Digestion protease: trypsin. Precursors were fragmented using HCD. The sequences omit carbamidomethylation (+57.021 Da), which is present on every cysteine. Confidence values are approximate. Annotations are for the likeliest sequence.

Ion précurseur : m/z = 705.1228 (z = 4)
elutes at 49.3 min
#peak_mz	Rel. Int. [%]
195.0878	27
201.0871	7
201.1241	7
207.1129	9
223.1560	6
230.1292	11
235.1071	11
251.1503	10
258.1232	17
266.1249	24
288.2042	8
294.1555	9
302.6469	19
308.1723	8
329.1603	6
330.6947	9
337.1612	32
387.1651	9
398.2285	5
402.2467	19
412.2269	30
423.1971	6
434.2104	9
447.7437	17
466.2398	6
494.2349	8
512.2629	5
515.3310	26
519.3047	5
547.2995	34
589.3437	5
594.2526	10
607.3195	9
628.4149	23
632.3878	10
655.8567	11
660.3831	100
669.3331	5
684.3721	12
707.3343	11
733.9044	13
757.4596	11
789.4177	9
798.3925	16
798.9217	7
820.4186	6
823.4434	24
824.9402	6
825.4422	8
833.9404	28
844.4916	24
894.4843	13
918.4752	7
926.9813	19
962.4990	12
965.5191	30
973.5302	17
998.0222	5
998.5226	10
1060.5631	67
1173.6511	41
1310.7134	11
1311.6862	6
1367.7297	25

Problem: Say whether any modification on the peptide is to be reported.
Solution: No, none.

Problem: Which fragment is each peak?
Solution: 288.20 = y2 | 402.25 = y3 | 515.33 = y4 | 628.41 = y5 | 757.46 = y6 | 844.49 = y7 | 973.53 = y8 | 1060.56 = y9 | 1173.65 = y10 | 1310.71 = y11 | 655.86 = y11^2 | 1367.73 = y12 | 684.37 = y12^2 | 733.90 = y13^2 | 833.94 = y15^2 | 926.98 = y16^2 | 962.50 = y17^2 | 998.02 = y18^2 | 195.09 = b2 | 266.12 = b3 | 337.16 = b4 | 434.21 = b5 | 547.30 = b6 | 660.38 = b7 | 330.69 = b7^2 | 823.44 = b8 | 412.23 = b8^2 | 894.48 = b9 | 447.74 = b9^2 | 965.52 = b10 | 789.42 = y14-H2O^2 | 824.94 = y15-H2O^2 | 918.48 = y16-NH3^2 | 519.30 = a6 | 632.39 = a7 | 201.09 = int. AE | 201.12 = int. LS | 207.11 = int. YA-CO | 223.16 = int. HL-CO | 230.13 = int. AW-CO | 235.11 = int. YA | 251.15 = int. HL | 258.12 = int. AW | 294.16 = int. VGH | 308.17 = int. GHL | 329.16 = int. AAW | 387.17 = int. WAE | 423.20 = int. EVGH | 825.44 = y15-H2O^2 isotope | 998.52 = y18^2 isotope

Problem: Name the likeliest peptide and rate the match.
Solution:
#1 GHAAPILYAAWAEVGHLSESELLNLR (99%)

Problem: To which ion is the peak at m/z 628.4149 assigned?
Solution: That peak, m/z 628.4149, is y5: the last 5 residues (LLNLR), charge 1+.